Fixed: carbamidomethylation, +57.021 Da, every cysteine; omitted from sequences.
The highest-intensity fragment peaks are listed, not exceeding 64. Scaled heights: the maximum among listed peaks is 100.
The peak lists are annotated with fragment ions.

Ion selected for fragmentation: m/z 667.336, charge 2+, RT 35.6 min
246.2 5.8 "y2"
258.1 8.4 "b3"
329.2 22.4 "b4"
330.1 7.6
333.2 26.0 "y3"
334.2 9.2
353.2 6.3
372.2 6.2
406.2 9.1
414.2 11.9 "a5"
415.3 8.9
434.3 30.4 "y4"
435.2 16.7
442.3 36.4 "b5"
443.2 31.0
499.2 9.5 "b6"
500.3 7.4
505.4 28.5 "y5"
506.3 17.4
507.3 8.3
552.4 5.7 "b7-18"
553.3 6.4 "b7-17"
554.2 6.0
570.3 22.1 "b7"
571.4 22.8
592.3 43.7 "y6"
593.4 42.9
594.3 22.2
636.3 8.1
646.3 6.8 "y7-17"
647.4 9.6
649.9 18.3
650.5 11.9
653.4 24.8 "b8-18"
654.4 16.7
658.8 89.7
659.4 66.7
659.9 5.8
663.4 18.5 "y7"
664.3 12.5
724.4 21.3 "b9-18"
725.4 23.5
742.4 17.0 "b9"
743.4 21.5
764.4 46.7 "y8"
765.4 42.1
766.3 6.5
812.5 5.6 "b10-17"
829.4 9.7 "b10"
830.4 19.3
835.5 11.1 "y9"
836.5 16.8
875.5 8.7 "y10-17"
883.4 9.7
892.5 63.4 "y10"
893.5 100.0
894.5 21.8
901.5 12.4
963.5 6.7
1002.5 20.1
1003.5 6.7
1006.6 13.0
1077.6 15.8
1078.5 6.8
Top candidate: GAEAIGATASATSAR (99%)
Modifications: none
Molecular formula: C53H92N18O22
Intensity explained: 38%
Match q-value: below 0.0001

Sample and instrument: Source species: Prymnesium parvum. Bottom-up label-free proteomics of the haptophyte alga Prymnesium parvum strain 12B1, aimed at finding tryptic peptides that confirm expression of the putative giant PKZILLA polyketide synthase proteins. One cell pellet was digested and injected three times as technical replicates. Sample details: strain: 12B1; material: lyophilized cell pellet; extract: tryptic peptides (urea/SDS lysate). Enzyme: trypsin. The spectra come from Orbitrap Fusion, and fragmentation was by CID. MS2 resolution: low (0.5 m/z tolerance).